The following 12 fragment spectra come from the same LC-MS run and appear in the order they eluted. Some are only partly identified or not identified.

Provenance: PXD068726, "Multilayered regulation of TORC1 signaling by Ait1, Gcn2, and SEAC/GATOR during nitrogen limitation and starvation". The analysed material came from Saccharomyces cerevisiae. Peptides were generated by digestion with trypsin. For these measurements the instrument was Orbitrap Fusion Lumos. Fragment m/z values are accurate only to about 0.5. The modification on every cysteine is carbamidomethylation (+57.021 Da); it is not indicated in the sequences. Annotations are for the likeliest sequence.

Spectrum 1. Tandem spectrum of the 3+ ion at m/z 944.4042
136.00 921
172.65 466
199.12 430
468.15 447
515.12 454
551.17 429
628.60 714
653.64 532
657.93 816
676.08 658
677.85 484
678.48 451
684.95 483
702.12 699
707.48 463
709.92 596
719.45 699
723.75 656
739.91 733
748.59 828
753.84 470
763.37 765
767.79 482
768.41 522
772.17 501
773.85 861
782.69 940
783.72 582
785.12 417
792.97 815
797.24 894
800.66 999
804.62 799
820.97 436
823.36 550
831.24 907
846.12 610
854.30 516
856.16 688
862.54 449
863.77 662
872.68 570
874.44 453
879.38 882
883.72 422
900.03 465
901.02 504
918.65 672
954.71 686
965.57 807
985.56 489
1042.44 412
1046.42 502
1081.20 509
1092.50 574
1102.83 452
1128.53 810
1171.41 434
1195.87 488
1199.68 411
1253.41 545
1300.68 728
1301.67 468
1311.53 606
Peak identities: 551.17 (y_5), 719.45 (y_14^2), 954.71 (y_9), 1128.53 (y_11), 1199.68 (y_12), 1300.68 (y_13), 1301.67 (y_13 13C)
Assignment: LPSSS[Phospho]PHS[Phospho]QAPSGHTASSSTNTSSTTR as its M+1 isotope, probability 20%; alternatively LPSSS[Phospho]PHSQAPS[Phospho]GHTASSSTNTSSTTR as its M+1 isotope, probability 15%; alternatively LPSS[Phospho]S[Phospho]PHSQAPSGHTASSSTNTSSTTR as its M+1 isotope, probability 10%; alternatively LPS[Phospho]SS[Phospho]PHSQAPSGHTASSSTNTSSTTR as its M+1 isotope, probability 5%

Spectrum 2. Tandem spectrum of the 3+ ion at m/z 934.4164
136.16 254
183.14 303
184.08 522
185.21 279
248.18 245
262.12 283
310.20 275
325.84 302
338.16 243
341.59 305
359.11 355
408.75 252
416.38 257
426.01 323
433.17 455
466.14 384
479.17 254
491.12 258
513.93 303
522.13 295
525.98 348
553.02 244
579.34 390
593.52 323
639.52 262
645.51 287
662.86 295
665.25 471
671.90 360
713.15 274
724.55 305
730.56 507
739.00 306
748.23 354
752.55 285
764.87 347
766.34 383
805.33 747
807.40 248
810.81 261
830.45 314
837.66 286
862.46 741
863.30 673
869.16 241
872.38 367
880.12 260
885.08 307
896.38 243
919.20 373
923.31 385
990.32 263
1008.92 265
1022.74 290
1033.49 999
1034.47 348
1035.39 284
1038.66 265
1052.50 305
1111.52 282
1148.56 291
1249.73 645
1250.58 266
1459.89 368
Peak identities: 262.12 (y_2), 408.75 (b_9^2), 416.38 (y_4-NH3), 433.17 (y_4), 662.86 (y_21^3 or b_15-H2O^2), 671.90 (b_15^2), 730.56 (y_15^2), 748.23 (y_7), 805.33 (y_8), 862.46 (y_9), 885.08 (b_19^2), 990.32 (b_22-H2O^2 or b_22-NH3^2), 1033.49 (y_11), 1034.47 (y_11 13C), 1111.52 (b_12), 1148.56 (y_12), 1249.73 (y_13), 1250.58 (y_13 13C), 1459.89 (y_15)
Assignment: NNN[Deamidated]GGSTGISHASGSPLTDGNGGNSNGNSR, probability 60%; alternatively NN[Deamidated]NGGSTGISHASGSPLTDGNGGNSNGNSR, probability 15%; alternatively N[Deamidated]NNGGSTGISHASGSPLTDGNGGNSNGNSR, probability 5%

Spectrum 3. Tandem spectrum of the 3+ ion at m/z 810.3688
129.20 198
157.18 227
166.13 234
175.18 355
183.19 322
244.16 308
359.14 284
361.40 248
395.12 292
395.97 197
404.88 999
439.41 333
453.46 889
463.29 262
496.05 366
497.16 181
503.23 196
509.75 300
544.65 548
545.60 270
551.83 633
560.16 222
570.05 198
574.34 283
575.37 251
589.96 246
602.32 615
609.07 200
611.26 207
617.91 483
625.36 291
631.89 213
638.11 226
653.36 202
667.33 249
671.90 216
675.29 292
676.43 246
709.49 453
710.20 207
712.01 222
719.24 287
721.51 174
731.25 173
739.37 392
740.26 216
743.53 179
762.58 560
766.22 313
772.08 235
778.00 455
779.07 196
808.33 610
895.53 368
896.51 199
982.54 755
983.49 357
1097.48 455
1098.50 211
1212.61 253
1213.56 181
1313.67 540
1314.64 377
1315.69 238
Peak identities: 129.20 (a_1), 157.18 (y_1-H2O), 175.18 (y_1), 244.16 (b_2), 359.14 (b_3), 404.88 (b_8-H3PO4^2 or y_8^2), 453.46 (b_9-H3PO4^2), 503.23 (b_5), 509.75 (b_10-H3PO4^2), 574.34 (a_6 or b_16^3), 602.32 (b_6), 617.91 (b_12-H3PO4^2), 709.49 (y_7), 739.37 (b_7), 740.26 (b_7 13C), 808.33 (y_8 or b_8-H3PO4), 895.53 (y_9), 896.51 (y_9 13C), 982.54 (y_10), 983.49 (y_10 13C)
Assignment: RSDSGVHS[Phospho]PITDNSSVASSTTSR as its M+1 isotope, probability 95%
PTMs: phosphorylation on S8; Backbone bonds with an ion: 9 of 22; Residues the ladder does not order: R1-S2, S4-G5, S8-N13, S15-V16, A17-S22

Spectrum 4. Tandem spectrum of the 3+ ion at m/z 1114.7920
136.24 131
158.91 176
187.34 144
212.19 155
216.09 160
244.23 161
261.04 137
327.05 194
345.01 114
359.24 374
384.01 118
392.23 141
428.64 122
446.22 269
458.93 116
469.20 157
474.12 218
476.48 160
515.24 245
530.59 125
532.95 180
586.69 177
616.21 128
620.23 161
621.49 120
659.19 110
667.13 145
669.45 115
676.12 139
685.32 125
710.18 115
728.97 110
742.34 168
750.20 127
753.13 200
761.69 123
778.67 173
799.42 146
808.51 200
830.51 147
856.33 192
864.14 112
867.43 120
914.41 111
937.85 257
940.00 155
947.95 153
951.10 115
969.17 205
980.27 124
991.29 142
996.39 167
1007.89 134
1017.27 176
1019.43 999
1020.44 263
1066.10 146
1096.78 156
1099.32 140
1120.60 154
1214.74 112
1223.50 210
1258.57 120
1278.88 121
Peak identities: 359.24 (y_3), 446.22 (y_4), 515.24 (y_5-H2O), 620.23 (y_6), 808.51 (y_8), 1019.43 (y_10), 1020.44 (y_10 13C), 1120.60 (y_11), 1258.57 (b_23-H2O^2)
Assignment: DANDNDTNENDDENISTNETTPNSTSSSPDK as its M+1 isotope, probability 90%
PTMs: none; Backbone bonds with an ion: 6 of 30; Residues the ladder does not order: D1-T20, P22-N23, S24-T25, P29-K31

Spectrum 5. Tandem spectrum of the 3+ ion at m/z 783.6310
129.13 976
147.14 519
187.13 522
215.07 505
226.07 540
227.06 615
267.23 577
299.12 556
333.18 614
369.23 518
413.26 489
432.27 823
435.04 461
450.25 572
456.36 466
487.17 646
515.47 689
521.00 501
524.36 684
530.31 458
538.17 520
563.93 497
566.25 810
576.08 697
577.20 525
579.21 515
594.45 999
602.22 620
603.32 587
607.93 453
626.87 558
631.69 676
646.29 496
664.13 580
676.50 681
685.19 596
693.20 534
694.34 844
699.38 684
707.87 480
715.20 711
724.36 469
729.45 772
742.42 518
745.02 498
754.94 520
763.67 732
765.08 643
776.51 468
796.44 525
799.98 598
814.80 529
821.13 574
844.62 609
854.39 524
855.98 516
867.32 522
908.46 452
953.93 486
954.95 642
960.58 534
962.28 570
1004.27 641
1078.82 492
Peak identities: 129.13 (y_1-H2O), 147.14 (y_1), 267.23 (b_2), 333.18 (y_3), 432.27 (y_4), 579.21 (y_5), 694.34 (y_6), 729.45 (b_12-H3PO4^2), 908.46 (y_8)
Assignment: EHES[Phospho]EFDEQDNDVDM[Oxidation]VGEK as its M+1 isotope, probability 99%
PTMs: phosphorylation on S4 and oxidation on M15; Backbone bonds with an ion: 7 of 18; Residues the ladder does not order: E1-H2, E3-N11, D12-V13, G17-E18

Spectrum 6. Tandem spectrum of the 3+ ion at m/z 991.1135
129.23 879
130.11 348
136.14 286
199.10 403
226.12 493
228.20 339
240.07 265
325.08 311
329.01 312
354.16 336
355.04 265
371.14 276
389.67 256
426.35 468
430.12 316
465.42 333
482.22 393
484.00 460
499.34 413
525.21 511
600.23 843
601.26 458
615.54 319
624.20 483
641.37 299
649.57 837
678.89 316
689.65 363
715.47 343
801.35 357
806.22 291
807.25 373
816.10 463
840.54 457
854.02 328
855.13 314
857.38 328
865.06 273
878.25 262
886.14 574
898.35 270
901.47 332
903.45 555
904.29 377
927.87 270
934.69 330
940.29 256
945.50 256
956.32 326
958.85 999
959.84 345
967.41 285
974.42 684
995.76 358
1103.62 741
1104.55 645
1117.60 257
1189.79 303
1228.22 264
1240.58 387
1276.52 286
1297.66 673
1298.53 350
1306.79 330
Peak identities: 136.14 (immonium Y), 228.20 (b_2), 499.34 (y_4), 600.23 (y_5), 715.47 (y_6), 801.35 (b_8), 886.14 (b_17-H3PO4^2), 903.45 (y_8), 904.29 (y_8 13C), 934.69 (b_17^2), 958.85 (precursor-H3PO4^3), 974.42 (y_9), 1103.62 (y_10), 1104.55 (y_10 13C), 1228.22 (b_23-H2O^2), 1240.58 (y_11), 1276.52 (b_24-H2O^2), 1297.66 (y_12), 1298.53 (y_12 13C)
Assignment: KVNSGEADTVYDS[Phospho]N[Deamidated]IGHEASTDTPNLR, probability 55%; alternatively KVNSGEADT[Phospho]VYDSNIGHEASTDTPNLR as its M+1 isotope, probability 25%

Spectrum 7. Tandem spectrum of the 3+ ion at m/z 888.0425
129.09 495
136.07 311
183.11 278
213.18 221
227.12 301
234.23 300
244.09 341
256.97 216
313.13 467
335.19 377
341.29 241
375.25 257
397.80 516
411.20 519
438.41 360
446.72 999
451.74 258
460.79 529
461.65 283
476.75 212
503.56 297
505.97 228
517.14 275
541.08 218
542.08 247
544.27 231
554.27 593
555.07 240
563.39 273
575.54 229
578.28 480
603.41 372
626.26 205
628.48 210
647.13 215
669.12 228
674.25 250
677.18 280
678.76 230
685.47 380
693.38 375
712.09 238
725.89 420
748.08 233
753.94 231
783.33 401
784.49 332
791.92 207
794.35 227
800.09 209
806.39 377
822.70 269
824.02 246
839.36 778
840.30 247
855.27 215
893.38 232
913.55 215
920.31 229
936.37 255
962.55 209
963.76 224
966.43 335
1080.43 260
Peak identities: 129.09 (y_1-H2O), 227.12 (b_2-NH3), 234.23 (y_2), 244.09 (b_2), 313.13 (b_3-H3PO4), 335.19 (y_3), 411.20 (b_3), 460.79 (b_7^2), 517.14 (b_8^2), 554.27 (b_10-H3PO4^2), 578.28 (y_5), 603.41 (b_10^2), 669.12 (b_11^2), 693.38 (y_6), 725.89 (b_12^2), 783.33 (b_6), 806.39 (y_7), 839.36 (b_21^3 or b_14-H2O^2), 855.27 (precursor-H3PO4^3), 920.31 (b_7), 936.37 (b_16-H3PO4^2), 966.43 (y_8), 1080.43 (y_9)
Assignment: SRS[Phospho]PFQHIGDMNMNCIDNETSK as its M+1 isotope, probability 90%; alternatively SRS[Phospho]PFQHIGDMN[Deamidated]MNCIDNETSK, probability 5%
PTMs: phosphorylation on S3; Backbone bonds with an ion: 15 of 21; Residues the ladder does not order: S1-R2, P4-Q6, G9-D10, N18-E19, S21-K22

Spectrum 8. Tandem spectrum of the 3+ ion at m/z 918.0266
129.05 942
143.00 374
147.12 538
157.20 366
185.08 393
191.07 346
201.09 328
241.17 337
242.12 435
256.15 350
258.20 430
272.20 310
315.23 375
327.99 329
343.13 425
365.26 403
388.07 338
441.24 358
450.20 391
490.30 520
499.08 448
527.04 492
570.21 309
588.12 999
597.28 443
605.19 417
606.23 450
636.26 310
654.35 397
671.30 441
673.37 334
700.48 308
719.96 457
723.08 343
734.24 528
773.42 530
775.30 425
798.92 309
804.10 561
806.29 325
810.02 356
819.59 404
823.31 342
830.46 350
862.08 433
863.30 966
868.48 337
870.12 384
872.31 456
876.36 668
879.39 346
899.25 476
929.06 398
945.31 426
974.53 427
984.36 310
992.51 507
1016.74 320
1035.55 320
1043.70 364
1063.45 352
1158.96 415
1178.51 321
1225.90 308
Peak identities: 147.12 (y_1), 191.07 (a_2), 490.30 (y_4), 605.19 (y_5), 606.23 (b_6), 734.24 (y_6), 863.30 (y_7), 945.31 (b_17^2), 992.51 (y_8), 1016.74 (y_17^2), 1063.45 (y_9), 1178.51 (y_10)
Assignment: SMDSNAIAEEQDS[Phospho]DDAEEEDETLK as its M+1 isotope, probability 55%; alternatively S[Phospho]MDSNAIAEEQDSDDAEEEDETLK as its M+1 isotope, probability 25%; alternatively SMDS[Phospho]NAIAEEQDSDDAEEEDETLK as its M+1 isotope, probability 5%

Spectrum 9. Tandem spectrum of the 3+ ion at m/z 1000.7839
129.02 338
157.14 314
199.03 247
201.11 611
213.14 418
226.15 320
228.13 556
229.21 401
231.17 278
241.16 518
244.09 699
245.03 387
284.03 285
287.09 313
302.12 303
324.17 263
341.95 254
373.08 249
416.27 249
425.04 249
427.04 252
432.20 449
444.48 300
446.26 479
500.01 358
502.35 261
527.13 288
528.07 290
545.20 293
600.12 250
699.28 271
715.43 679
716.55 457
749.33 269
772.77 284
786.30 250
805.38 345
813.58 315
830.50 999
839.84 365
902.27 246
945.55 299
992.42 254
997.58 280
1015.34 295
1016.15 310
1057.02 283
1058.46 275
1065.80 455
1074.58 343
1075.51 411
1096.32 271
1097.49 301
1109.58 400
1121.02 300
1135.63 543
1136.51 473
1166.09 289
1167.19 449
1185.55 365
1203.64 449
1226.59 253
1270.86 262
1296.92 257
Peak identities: 129.02 (a_1), 157.14 (y_1-H2O), 228.13 (b_2), 446.26 (y_4), 528.07 (b_5), 699.28 (b_13^2 or y_7-H3PO4), 786.30 (y_8-H3PO4), 997.58 (b_9), 1058.46 (b_19^2), 1096.32 (b_10)
Assignment: RADQGPQDEVEATQM[Oxidation]NDLTSAIS[Phospho]PSSR as its M+1 isotope, probability 65%

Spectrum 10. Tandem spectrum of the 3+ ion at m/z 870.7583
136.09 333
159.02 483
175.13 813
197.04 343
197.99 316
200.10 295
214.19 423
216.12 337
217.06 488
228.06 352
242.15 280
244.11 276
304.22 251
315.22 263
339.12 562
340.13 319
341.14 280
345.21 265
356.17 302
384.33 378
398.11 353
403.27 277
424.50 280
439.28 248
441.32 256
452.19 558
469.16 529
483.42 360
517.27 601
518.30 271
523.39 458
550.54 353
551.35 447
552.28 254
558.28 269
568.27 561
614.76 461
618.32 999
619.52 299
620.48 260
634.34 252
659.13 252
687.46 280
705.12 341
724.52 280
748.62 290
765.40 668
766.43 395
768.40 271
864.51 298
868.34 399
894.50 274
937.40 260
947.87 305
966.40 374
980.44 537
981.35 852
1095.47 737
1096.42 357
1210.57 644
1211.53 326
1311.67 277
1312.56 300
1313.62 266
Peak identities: 175.13 (y_1), 214.19 (a_2), 242.15 (b_2), 304.22 (y_2), 339.12 (b_3-NH3), 356.17 (b_3), 403.27 (y_3), 441.32 (a_4), 469.16 (b_4), 517.27 (y_4), 518.30 (y_4 13C), 551.35 (b_5-NH3), 568.27 (b_5), 618.32 (y_5), 619.52 (y_5 13C), 765.40 (y_6), 766.43 (y_6 13C), 768.40 (b_7), 980.44 (y_8), 1095.47 (y_9), 1096.42 (y_9 13C), 1210.57 (y_10), 1211.53 (y_10 13C), 1311.67 (y_11)
Assignment: QLNLVAENTVSETDDSQFTNVER as its M+1 isotope, probability 99%
PTMs: none; Backbone bonds with an ion: 15 of 22; Residues the ladder does not order: Q1-L2, A6-E7, N8-E12, S16-Q17

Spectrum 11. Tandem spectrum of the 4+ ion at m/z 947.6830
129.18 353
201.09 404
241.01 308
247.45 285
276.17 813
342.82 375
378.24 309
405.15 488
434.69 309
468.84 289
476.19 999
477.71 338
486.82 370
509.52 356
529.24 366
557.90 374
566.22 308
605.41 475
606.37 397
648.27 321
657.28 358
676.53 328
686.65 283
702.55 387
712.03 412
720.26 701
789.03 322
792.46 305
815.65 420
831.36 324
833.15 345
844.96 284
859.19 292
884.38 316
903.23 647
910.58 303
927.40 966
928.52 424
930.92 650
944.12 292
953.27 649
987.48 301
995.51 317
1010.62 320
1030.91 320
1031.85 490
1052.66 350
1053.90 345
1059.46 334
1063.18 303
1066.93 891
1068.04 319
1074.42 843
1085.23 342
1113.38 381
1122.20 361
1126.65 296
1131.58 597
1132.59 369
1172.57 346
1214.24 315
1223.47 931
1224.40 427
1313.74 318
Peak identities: 276.17 (y_2), 405.15 (y_3), 476.19 (y_4), 720.26 (y_6), 884.38 (b_16^2), 944.12 (b_17-H2O^2), 1010.62 (y_19^2), 1030.91 (b_19^2), 1066.93 (y_20^2 or b_20^2), 1074.42 (y_10-H3PO4)
Assignment: LNVETHTSSDIDNDILHVGAPTDLGGNS[Phospho]NDEAETR as its M+1 isotope, probability 90%; alternatively LN[Deamidated]VETHTSSDIDNDILHVGAPTDLGGNS[Phospho]NDEAETR, probability 5%
PTMs: phosphorylation on S28; Backbone bonds with an ion: 6 of 34; Residues the ladder does not order: L1-L16, H17-G19, A20-N29, D30-E31, T34-R35

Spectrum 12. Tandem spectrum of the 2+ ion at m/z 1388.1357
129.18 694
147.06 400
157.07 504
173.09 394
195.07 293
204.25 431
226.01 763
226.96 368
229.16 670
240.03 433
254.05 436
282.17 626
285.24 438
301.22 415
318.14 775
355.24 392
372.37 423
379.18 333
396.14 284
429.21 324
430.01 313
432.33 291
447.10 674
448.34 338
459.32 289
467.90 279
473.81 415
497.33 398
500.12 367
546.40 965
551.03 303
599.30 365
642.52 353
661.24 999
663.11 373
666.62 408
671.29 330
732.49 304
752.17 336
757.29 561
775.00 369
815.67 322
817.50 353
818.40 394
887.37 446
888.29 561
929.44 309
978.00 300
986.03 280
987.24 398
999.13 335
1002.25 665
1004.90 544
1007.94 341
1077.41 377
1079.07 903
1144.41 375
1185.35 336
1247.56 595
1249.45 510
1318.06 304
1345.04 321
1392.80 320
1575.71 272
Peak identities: 129.18 (a_2 or y_1-H2O), 147.06 (y_1), 157.07 (b_2), 204.25 (y_2), 285.24 (b_3), 318.14 (y_3), 447.10 (y_4), 546.40 (y_5), 661.24 (y_6), 752.17 (b_8-H3PO4), 887.37 (y_8), 1002.25 (y_9), 1575.71 (y_14)
Assignment: GVQPSTS[Phospho]IVSYTNNEDDIIDVENGK as its M+1 isotope, probability 35%; alternatively GVQPS[Phospho]TSIVSYTNNEDDIIDVENGK as its M+1 isotope, probability 25%; alternatively GVQPST[Phospho]SIVSYTNNEDDIIDVENGK as its M+1 isotope, probability 20%; alternatively GVQPSTSIVS[Phospho]YTNNEDDIIDVENGK as its M+1 isotope, probability 15%